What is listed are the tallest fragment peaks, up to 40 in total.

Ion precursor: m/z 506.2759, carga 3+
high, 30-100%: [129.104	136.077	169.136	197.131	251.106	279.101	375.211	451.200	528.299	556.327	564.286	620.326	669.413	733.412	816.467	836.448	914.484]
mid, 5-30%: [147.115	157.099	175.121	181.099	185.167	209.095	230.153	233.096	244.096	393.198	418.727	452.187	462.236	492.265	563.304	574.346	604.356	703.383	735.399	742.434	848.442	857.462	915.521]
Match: QPDQIVTMTKPMK
Est. probability: 0.99
Other contenders: none close
Mods: none; Elemental formula: C65H113N17O20S2; Backbone bonds with an ion: 6 of 12; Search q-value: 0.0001; Organism: Leuconostoc gelidum
Peak annotations: y1-H2O at 129.104, y1 at 147.115, b2-NH3 at 209.095, y3 at 375.211, y7²⁺ at 418.727, b4-H2O at 451.200, b4-NH3 at 452.187, b5-H2O at 564.286, y5 at 604.356, b11²⁺ at 620.326, y6 at 735.399, y7 at 836.448

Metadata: The sample: material: bacterial cells; medium: meat simulation medium; time: exponential growth phase. The enzyme used for digestion was trypsin. The spectra come from Q Exactive HF-X, and fragmentation was by HCD.